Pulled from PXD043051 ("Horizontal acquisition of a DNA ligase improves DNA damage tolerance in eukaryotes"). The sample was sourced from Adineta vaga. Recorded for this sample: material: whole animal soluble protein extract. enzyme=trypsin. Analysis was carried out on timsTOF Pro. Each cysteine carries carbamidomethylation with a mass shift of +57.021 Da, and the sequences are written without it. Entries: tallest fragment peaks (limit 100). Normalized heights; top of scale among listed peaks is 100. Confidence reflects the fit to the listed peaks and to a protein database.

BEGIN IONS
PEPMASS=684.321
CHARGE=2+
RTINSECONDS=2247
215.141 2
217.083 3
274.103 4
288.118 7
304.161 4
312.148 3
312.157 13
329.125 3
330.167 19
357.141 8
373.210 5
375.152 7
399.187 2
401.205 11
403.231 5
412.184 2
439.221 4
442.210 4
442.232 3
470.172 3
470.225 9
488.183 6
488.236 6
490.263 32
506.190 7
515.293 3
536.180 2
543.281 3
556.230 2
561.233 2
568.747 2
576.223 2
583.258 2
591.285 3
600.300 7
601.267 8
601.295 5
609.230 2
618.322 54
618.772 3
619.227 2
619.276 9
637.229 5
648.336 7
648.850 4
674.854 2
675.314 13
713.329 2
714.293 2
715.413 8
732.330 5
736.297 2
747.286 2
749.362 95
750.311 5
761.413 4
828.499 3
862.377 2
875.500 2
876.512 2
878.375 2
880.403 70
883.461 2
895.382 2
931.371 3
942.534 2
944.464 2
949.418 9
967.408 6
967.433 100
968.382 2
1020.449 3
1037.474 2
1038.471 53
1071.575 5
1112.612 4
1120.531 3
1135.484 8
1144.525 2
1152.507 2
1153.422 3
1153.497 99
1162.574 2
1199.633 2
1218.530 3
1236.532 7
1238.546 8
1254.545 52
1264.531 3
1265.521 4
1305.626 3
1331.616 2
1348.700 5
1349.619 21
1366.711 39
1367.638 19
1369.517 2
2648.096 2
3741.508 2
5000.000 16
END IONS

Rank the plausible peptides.
#1 ITDASMMQSVER [near certain, 99%]

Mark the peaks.
215.141 [b2], 217.083 [internal TD], 274.103 [internal DAS], 288.118 [internal TDA], 304.161 [y2], 312.157 [b3-H2O], 330.167 [b3], 373.210 [a4], 375.152 [internal TDAS], 401.205 [b4], 403.231 [y3], 470.225 [b5-H2O], 488.236 [b5], 490.263 [y4], 591.285 [a6], 601.267 [b6-H2O], 601.295 [y5-NH3], 618.322 [y5], 618.772 [y11-H2O++], 619.276 [b6], 675.314 [p-H2O++], 732.330 [y6-NH3], 749.362 [y6], 750.311 [b7], 878.375 [b8], 880.403 [y7], 949.418 [y8-H2O], 967.433 [y8], 1038.471 [y9], 1135.484 [y10-H2O], 1153.497 [y10], 1236.532 [y11-H2O], 1254.545 [y11], 1367.638 [p]

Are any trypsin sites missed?
Missed cleavages: none.